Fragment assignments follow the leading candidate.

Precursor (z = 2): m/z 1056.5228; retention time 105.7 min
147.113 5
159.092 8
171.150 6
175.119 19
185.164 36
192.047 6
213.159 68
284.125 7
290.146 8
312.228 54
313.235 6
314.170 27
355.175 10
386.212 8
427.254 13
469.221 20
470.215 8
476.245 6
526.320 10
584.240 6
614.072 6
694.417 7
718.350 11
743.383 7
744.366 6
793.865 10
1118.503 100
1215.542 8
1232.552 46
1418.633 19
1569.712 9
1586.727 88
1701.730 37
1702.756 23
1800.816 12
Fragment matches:
- y1 +R, 175.119
- y2 +D, 290.146
- y4 +SV, 476.245
- y6 +NQ, 718.350
- y10, 1118.503
- y11 +N, 1232.552
- y12 +W, 1418.633
- y14 +PA, 1586.727
- y14 2+, 793.865
- y15 +D, 1701.730
- y16 +V, 1800.816
- b2 +VI, 213.159
- b3 +V, 312.228
- b5 +VD, 526.320
- b7 +PA, 694.417
- y14-NH3, 1569.712
- a2, 185.164
- int DPA, 284.125
- int VVD, 314.170
- int PAW, 355.175
- int IVVD, 427.254
- int PAWN, 469.221
- imm(W), 159.092
Candidate peptides:
- VIVVDPAWNPSTDNQSVDR [confident, 99%]
Modifications: none
Formula: C91H142N26O32
Calculated mass: 2111.0283 Da
Share of listed intensity explained: 87%
Bond coverage: 11 of 18
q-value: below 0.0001

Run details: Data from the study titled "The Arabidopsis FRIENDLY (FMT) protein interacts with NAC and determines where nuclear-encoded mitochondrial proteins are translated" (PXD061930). This sample is of Arabidopsis thaliana origin. Sample conditions: material: seedlings; time: 8 days growth, 6 h biotin labelling; medium: liquid medium; extract: streptavidin-purified biotinylated proteins, on-bead trypsin digest. Digestion protease: trypsin. MS/MS acquired on Q Exactive Plus.